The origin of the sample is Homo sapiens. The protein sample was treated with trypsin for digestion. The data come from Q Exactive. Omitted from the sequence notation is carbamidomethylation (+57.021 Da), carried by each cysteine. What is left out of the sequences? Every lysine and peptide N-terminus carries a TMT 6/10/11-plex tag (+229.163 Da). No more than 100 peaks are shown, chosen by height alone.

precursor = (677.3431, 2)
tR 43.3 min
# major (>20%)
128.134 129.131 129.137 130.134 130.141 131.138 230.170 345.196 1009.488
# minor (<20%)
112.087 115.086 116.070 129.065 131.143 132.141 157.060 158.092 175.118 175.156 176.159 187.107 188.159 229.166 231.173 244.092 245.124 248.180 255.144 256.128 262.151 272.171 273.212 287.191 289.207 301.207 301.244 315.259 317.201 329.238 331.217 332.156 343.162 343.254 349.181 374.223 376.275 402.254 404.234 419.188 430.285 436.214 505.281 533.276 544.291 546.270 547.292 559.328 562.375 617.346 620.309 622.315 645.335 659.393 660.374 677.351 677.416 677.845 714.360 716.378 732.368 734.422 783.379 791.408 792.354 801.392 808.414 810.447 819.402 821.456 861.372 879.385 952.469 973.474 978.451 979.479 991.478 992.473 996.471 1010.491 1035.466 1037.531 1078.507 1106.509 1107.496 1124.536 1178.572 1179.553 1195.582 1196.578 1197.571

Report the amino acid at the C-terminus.
Arginine, i.e. R.

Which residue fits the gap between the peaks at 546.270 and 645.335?
The separation is 99.065, consistent with valine (V) at residue mass 99.068.

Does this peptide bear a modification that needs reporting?
Yes, the peptide has deamidation on N1.

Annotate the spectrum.
tag reporter (129.13); tag reporter (130.14); tag reporter (128.13); tag reporter (130.13); tag reporter (131.14); tag reporter (129.14); intact tag (230.17); b_1 (345.20); y_11 (1009.49); y_1 (175.12); a_1 (317.20); b_5 (645.34); y_11-H2O (991.48); b_7-H2O (801.39); y_1-NH3 (158.09); b_7 (819.40); b_4 (546.27); y_2-NH3 (245.12); b_6-H2O (714.36); b_6 (732.37); tag reporter (131.14); a_5 (617.35); y_11 13C (1010.49); intact tag 13C (231.17); y_4 (436.21); y_2 (262.15); y_8 (808.41); Imm-R-NH3 (112.09); y_10 (952.47); y_6 (622.32); y_3-NH3 (332.16); a_7 (791.41); y_4-NH3 (419.19); a_2 (374.22); tag reporter 13C (132.14); y_3 (349.18); y_11-H2O 13C (992.47)

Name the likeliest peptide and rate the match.
1. N(+0.98)GGSVSSVSSSR 0.99